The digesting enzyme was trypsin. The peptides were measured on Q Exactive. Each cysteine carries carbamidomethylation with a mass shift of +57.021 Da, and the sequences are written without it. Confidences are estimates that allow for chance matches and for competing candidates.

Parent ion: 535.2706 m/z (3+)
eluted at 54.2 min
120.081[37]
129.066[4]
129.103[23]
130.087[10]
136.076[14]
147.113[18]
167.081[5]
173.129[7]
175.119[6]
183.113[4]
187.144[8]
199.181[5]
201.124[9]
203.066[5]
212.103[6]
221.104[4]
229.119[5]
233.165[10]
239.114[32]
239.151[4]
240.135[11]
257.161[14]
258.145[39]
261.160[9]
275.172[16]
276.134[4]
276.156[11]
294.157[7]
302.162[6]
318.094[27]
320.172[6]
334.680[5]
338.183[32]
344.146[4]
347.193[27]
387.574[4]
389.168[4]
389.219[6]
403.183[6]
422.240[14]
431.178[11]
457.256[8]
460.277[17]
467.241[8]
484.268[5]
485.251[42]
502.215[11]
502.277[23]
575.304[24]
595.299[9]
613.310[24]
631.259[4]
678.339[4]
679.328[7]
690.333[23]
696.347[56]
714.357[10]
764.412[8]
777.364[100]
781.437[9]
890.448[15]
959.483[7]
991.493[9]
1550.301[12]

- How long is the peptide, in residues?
  Peptide length = 14 residues.

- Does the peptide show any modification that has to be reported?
  No, nothing to report.

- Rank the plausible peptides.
  HTVFQTLSDDLAEK (prob. 99%)

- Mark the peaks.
  120.081	imm F
129.103	y1-H2O
130.087	y1-NH3
147.113	y1
173.129	TV-CO internal
183.113	TV-H2O internal
201.124	TV internal
203.066	SD internal
221.104	b2-H2O
229.119	DL internal
239.114	b2
258.145	y2-H2O
276.134	FQ internal
276.156	y2
318.094	SDD internal
320.172	b3-H2O
338.183	b3
344.146	DDL internal
347.193	y3
431.178	LSDD internal
457.256	a4
460.277	y4
467.241	b4-H2O
485.251	b4
575.304	y5
595.299	b5-H2O
613.310	b5
690.333	y6
696.347	b6-H2O
714.357	b6
777.364	y7
890.448	y8
991.493	y9

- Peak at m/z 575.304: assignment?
  The peak at m/z 575.304 comes from y5, that is, the last 5 residues (DLAEK), charge 1+.

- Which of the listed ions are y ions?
  y1, y2, y3, y4, y5, y6, y7, y8 and y9.

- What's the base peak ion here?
  m/z 777.364: y7, the last 7 residues (SDDLAEK), charge 1+.